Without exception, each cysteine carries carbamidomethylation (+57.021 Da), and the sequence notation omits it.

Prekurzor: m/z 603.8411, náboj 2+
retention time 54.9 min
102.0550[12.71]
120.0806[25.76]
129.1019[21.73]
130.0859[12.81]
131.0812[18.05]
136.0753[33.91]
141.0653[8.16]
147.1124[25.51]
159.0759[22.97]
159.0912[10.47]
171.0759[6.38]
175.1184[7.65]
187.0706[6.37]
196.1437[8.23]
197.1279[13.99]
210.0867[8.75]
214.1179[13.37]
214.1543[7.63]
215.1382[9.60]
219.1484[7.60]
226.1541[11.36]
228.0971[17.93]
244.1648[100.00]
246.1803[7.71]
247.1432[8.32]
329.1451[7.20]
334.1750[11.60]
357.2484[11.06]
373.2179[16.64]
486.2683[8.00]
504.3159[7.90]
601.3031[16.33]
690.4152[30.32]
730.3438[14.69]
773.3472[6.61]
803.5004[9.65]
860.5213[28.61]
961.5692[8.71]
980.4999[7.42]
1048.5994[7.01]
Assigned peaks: 147.1124 [y1], 244.1648 [y2], 357.2484 [y3], 504.3159 [y4], 690.4152 [y6], 803.5004 [y7], 860.5213 [y8], 961.5692 [y9], 1048.5994 [y10], 159.0759 [b2], 129.1019 [y1-H2O], 130.0859 [y1-NH3], 226.1541 [y2-H2O], 141.0653 [b2-H2O], 228.0971 [b3-H2O], 329.1451 [b4-H2O], 131.0812 [a2], 219.1484 [VF-CO internal], 247.1432 [VF internal], 334.1750 [SVF internal], 120.0806 [imm F]
Best hit: ASSTGLSVFIPK, probability 99%
Mods: none; Formula: C55H91N13O17; Precursor error: +1.7 ppm; Bonds covered: 9 of 11; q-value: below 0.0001; Source protein: dCMP deaminase (LOC116286949, A0A6P8H219); Position in protein: 174-185; Precursor neutral mass: 1205.668 Da; Stretches of unproven order: A1-S2, S7-V8

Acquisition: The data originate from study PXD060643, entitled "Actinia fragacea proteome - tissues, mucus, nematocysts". The sample under study is from Actinia fragacea. Recorded for this sample: material: nematocysts; extract: SDT buffer protein extract, trypsin digest. For digestion, trypsin was used. The peptides were measured on Q Exactive HF.